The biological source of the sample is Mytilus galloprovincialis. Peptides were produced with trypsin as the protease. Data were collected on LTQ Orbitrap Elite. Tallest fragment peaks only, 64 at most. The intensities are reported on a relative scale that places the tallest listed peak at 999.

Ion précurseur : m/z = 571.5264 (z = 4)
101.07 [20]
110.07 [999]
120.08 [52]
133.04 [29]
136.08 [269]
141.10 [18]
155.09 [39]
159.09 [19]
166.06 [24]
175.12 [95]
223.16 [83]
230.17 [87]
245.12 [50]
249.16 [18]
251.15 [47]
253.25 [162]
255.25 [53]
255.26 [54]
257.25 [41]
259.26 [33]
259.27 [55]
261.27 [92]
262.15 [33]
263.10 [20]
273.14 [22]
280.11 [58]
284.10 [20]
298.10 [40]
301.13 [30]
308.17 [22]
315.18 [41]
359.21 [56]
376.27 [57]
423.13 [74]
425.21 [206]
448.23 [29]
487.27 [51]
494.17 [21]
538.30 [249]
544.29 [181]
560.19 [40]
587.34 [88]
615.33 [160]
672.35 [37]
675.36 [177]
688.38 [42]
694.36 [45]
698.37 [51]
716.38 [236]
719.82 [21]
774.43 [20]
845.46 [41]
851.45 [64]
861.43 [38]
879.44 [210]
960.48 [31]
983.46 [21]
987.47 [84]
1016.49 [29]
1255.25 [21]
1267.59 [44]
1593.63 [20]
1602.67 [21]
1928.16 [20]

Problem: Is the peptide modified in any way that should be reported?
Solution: Yes, report a TMT 6/10/11-plex tag on the N-terminus and carbamidomethylation on C8.

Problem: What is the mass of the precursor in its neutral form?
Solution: 2282.076 Da, from (m/z − 1.00728) × 4.

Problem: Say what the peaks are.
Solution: 175.12 is y1; 262.15 is y2; 425.21 is y3; 538.30 is y4; 675.36 is y5; 774.43 is y6; 845.46 is y7; 960.48 is y8; 1267.59 is y10; 359.21 is b1; 487.27 is b2; 544.29 is b3; 615.33 is b4; 716.38 is b5; 879.44 is b6; 1016.49 is b7; 719.82 is b10++; 245.12 is y2-NH3; 698.37 is b5-H2O; 861.43 is b6-H2O; 587.34 is a4; 688.38 is a5; 851.45 is a6; 223.16 is int. HI-CO; 251.15 is int. HI; 263.10 is int. FD; 273.14 is int. YH-CO; 298.10 is int. HC(+57.02); 301.13 is int. YH; 308.17 is int. AVH; 423.13 is int. C(+57.02)FD; 494.17 is int. C(+57.02)FDA; 560.19 is int. HC(+57.02)FD; 101.07 is imm(Q); 110.07 is imm(H); 120.08 is imm(F); 133.04 is imm(C(cam)); 136.08 is imm(Y); 230.17 is whole tag

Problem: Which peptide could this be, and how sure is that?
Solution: (+229.16)-EQGATYHC(+57.02)FDAVHIYSR
ID confidence: 99%
Lower-ranked matches: n/a

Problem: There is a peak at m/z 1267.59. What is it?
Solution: mz=1267.59; ion=y10; description=the last 10 residues (CFDAVHIYSR), charge 1+

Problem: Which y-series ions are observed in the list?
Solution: y1, y2, y3, y4, y5, y6, y7, y8 and y10.

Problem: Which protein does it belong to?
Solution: Uncharacterized protein (MGAL_10B075600, A0A8B6DVH4), residues 66 to 82.